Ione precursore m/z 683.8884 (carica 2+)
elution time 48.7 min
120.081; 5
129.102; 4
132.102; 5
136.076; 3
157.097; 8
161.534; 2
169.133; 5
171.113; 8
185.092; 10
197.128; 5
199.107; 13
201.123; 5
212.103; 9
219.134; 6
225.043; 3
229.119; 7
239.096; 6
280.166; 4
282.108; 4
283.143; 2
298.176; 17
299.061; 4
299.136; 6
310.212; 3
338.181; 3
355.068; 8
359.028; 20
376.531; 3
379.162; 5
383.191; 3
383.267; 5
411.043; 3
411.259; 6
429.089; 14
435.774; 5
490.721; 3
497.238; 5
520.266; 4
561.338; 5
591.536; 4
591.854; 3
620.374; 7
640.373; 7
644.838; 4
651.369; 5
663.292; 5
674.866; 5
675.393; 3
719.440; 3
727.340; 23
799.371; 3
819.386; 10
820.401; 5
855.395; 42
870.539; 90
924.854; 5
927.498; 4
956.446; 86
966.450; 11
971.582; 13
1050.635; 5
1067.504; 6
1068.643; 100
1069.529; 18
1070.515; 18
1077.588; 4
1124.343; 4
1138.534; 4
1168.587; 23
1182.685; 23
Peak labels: 132.10 y1, 219.13 y2, 561.34 y5, 870.54 y8, 435.77 y8 2+, 971.58 y9, 1068.64 y10, 1182.69 y11, 640.37 y12 2+, 185.09 b2, 299.14 b3, 497.24 b5, 201.12 y2-H2O, 1050.64 y10-H2O, 282.11 b3-NH3, 379.16 b4-NH3, 157.10 a2, 280.17 int(TPV-H2O), 298.18 int(TPV), 310.21 int(PVL), 411.26 int(TPVL)
Candidate peptides:
1) SPNPTPVLRSVSL | 0.99
Formula: C60H103N17O19
Mass error: +0.5 ppm
Share of listed intensity explained: 43%
Backbone bonds with an ion: 8 of 12
From protein: Centrosomal protein of 192 kDa (CEP192, Q8TEP8)
Measured neutral mass: 1365.762 Da

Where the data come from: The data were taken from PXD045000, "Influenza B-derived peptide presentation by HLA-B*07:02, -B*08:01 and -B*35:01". The sample was obtained from Homo sapiens. Conditions of this sample: strain: C1R.B*07:02; material: B-lymphoblastoid cells; genotype: transfected with HLA-B*07:02; treatment: uninfected; extract: HLA class I peptides immunopurified with W6/32 antibody; fraction: pool 1. Take into account that no protease digestion was applied to these peptides. The measurements were made on Q Exactive.